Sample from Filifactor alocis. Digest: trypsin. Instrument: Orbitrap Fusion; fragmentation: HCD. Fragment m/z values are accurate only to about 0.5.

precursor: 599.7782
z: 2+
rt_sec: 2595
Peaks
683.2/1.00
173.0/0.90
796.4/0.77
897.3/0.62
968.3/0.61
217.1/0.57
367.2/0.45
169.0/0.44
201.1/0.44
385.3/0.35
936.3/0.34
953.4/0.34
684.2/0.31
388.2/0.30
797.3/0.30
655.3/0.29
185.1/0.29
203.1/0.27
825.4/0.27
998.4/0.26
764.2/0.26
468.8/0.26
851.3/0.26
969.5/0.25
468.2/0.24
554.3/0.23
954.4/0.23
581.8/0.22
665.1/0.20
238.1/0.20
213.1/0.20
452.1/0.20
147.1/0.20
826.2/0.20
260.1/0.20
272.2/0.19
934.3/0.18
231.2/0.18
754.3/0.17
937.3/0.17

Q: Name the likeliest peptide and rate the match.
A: ETATLEDYEK (99%)

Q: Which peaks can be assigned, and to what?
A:
683.2	y5
796.4	y6
897.3	y7
968.3	y8
684.2	y5 iso1
797.3	y6 iso1
203.1	a2
969.5	y8 iso1
554.3	y4
665.1	y5-18
213.1	b2-18
147.1	y1
231.2	b2

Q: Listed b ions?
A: b2.